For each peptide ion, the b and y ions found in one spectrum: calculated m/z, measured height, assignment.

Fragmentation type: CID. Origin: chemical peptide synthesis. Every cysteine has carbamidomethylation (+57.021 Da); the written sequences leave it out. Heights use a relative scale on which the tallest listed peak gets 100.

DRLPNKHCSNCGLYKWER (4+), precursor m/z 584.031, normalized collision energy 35
175.119   6 y1
241.640   1 b4^2+
242.142   1 b6^3+
245.624   2 y3^2+
272.135   5 b2
287.828   2 b7^3+
298.661   2 b5^2+
298.833   2 y6^3+
304.162   4 y2
309.672   2 y4^2+
341.171   2 b8^3+
370.182   1 b9^3+
371.183   1 y8^3+
385.219   7 b3
391.203   7 y5^2+
408.196   1 b10^3+
409.198   4 y9^3+
431.238   4 b7^2+
438.208   4 y10^3+
447.745   5 y6^2+
461.540   7 b11^3+
476.256   5 y7^2+
480.547   4 b12^3+
482.272   4 b4
490.241   30 y3
491.552   11 y11^3+
511.253   9 b8^2+
518.242   6 b13^3+
537.238   100 y12^3+
554.769   14 b9^2+
556.271   63 y8^2+
572.596   35 b14^3+
596.315   9 b5
611.791   6 b10^2+
613.293   10 y9^2+
615.295   4 b15^3+
618.336   19 y4
650.302   10 y15^3+
656.809   14 y10^2+
677.321   6 b16^3+
687.996   11 y16^3+
691.806   6 b11^2+
720.317   28 b12^2+
724.410   35 b6
736.824   56 y11^2+
740.030   9 y17^3+
776.859   21 b13^2+
781.399   20 y5
805.354   26 y12^2+
858.391   12 b14^2+
861.469   1 b7
869.401   1 y13^2+
894.483   3 y6
922.438   3 b15^2+
926.422   1 y14^2+
951.505   2 y7

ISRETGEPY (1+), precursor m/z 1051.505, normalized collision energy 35
357.224   4 b3
486.267   3 b4
587.315   2 b5
644.336   11 b6
695.288   1 y6
773.379   100 b7
851.389   4 y7
870.432   6 b8
938.421   2 y8

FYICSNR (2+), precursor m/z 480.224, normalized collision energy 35
289.162   2 y2
311.139   45 b2
325.158   12 y5^2+
376.194   10 y3
406.690   4 y6^2+
424.223   11 b3
536.225   45 y4
584.254   3 b4
649.309   100 y5
812.372   4 y6